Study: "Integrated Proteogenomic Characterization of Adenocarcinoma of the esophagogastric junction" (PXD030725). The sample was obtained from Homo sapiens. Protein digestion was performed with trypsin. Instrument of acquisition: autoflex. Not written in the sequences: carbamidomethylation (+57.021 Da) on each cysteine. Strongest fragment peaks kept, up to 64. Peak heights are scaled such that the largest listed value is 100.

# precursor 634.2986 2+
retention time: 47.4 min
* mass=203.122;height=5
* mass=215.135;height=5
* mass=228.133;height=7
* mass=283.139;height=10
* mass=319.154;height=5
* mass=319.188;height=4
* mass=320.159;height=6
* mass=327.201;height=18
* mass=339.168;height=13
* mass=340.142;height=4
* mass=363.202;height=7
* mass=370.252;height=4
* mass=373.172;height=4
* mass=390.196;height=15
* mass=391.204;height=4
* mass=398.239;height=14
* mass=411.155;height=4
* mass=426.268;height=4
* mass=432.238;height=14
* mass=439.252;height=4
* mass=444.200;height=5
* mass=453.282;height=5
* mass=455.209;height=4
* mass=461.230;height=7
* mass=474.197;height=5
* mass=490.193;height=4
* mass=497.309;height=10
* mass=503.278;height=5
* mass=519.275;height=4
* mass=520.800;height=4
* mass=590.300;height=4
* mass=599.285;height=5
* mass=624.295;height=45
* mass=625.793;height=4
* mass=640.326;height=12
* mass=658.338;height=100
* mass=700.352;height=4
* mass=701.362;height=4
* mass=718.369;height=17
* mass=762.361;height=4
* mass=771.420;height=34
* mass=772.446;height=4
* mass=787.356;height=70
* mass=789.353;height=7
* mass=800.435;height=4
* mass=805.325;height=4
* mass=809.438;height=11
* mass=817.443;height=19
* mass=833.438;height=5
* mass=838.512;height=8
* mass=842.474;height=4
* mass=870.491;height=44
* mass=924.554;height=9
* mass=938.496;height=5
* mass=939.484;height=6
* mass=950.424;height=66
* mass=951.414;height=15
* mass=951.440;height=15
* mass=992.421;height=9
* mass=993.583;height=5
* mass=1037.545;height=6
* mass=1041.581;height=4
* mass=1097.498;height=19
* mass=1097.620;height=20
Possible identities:
#1 GLFYYYANEK: high
Molecular formula: C62H82N12O17; Monoisotopic mass: 1266.5921 Da; Share of listed intensity explained: 32%; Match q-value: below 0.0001; Protein match: Src kinase-associated phosphoprotein 1 (SKAP1, Q86WV1); Residues: 138-147; Neutral mass: 1266.583 Da; Order taken from the database: G1-L2, N8-K10
Marked peaks: 390.196 [y3+], 461.230 [y4+], 624.295 [y5+], 787.356 [y6+], 950.424 [y7+], 1097.498 [y8+], 373.172 [y3-NH3+], 444.200 [y4-NH3+], 789.353 [b6-H2O+], 625.793 [p-NH3++], 474.197 [int FYY], 490.193 [int YYY]